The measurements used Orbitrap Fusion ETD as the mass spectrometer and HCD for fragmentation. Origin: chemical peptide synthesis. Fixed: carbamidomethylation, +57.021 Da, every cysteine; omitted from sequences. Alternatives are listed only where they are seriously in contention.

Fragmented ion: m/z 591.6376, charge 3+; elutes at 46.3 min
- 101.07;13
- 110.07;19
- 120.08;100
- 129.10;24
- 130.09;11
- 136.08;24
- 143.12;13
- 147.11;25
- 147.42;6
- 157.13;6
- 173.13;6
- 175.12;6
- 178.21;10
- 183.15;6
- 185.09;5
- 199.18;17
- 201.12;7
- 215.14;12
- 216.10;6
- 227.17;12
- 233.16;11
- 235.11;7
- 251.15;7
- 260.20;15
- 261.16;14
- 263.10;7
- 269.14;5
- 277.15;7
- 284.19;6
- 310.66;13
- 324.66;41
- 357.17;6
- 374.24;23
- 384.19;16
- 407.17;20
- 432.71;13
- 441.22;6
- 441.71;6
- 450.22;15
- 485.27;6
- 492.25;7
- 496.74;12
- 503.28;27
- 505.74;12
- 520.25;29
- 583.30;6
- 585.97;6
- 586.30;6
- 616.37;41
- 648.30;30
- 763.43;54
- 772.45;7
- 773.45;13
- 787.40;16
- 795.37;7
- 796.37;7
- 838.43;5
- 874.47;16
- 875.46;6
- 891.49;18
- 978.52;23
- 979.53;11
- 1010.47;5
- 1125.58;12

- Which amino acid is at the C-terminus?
  Residue: lysine (K).

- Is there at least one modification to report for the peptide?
  No, none.

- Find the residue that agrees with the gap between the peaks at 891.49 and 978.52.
  The interval measures 87.03 and matches serine (S), residue mass 87.03.

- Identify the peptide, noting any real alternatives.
  PDGHLQFSQFLENLK
Posterior probability: 99%

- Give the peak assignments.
  * 147.11 = y1
* 260.20 = y2
* 374.24 = y3
* 503.28 = y4
* 616.37 = y5
* 763.43 = y6
* 891.49 = y7
* 978.52 = y8
* 1125.58 = y9
* 838.43 = y14²⁺
* 407.17 = b4
* 520.25 = b5
* 648.30 = b6
* 324.66 = b6²⁺
* 795.37 = b7
* 441.71 = b8²⁺
* 1010.47 = b9
* 505.74 = b9²⁺
* 129.10 = y1-H2O
* 130.09 = y1-NH3
* 485.27 = y4-H2O
* 874.47 = y7-NH3
* 432.71 = b8-H2O²⁺
* 496.74 = b9-H2O²⁺
* 185.09 = a2
* 492.25 = a5
* 585.97 = precursor-NH3³⁺
* 216.10 = internal SQ
* 233.16 = internal FL-CO
* 235.11 = internal FS
* 251.15 = internal HL
* 261.16 = internal FL
* 357.17 = internal LEN
* 101.07 = Q immonium
* 110.07 = H immonium
* 120.08 = F immonium
* 586.30 = precursor-NH3³⁺ isotope
* 796.37 = b7 isotope
* 875.46 = y7-NH3 isotope
* 979.53 = y8 isotope